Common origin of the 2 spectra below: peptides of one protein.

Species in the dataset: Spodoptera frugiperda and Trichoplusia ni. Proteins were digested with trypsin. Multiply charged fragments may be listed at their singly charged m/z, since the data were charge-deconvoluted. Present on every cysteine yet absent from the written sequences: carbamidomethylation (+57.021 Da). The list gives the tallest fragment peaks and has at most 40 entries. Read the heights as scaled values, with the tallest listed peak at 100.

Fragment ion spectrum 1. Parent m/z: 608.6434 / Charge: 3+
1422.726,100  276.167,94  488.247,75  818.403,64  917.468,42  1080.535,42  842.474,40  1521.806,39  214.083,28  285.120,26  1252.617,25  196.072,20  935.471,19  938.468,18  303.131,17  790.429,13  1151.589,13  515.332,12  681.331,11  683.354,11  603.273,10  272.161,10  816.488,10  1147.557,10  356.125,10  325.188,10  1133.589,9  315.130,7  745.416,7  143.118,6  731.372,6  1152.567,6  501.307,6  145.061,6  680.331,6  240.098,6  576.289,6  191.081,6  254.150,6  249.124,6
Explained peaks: {"b2": 145.06, "b3-18": 214.08, "GLT-18 internal": 254.15, "GLT internal": 272.16, "y2": 276.17, "b4-18": 285.12, "b4": 303.13, "y4": 488.25, "y10^2+": 576.29, "y5": 603.27, "y12^2+": 683.35, "y6": 731.37, "y7": 818.40, "y8": 917.47, "y9": 1080.54, "y11": 1252.62, "y13": 1422.73, "y14": 1521.81}
Possible peptides:
* GSSAVGLTAYVSKDPDTR: 99%

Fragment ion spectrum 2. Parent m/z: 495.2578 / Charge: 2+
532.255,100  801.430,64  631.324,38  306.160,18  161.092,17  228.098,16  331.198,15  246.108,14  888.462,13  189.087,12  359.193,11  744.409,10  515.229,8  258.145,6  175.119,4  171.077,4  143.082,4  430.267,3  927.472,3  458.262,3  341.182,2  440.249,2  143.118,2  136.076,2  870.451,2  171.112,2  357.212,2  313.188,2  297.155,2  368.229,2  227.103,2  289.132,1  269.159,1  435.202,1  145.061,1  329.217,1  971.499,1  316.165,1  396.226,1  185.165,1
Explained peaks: {"GL-28 internal": 143.12, "SG internal": 145.06, "a2": 161.09, "b2-18": 171.08, "GL internal": 171.11, "y1": 175.12, "b2": 189.09, "PE internal": 227.10, "b3-18": 228.10, "b3": 246.11, "SGL internal": 258.15, "y2-17": 289.13, "y2": 306.16, "y5^2+": 316.17, "a4": 331.20, "b4-18": 341.18, "SGLV internal": 357.21, "b4": 359.19, "a5": 430.27, "y3": 435.20, "b5-18": 440.25, "b5": 458.26, "y4-17": 515.23, "y4": 532.26, "y5": 631.32, "y6": 744.41, "y7": 801.43, "y8-18": 870.45, "y8": 888.46}
Possible peptides:
* TSGLVPEMR: 99%

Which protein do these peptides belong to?
DNA replication licensing factor MCM4 (LOC113503128, A0A7E5WIZ7, Trichoplusia ni).

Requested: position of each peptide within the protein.
TSGLVPEMR (288-296), GSSAVGLTAYVSKDPDTR (532-549).

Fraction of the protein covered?
Together they cover 27 out of 861 residues (3%).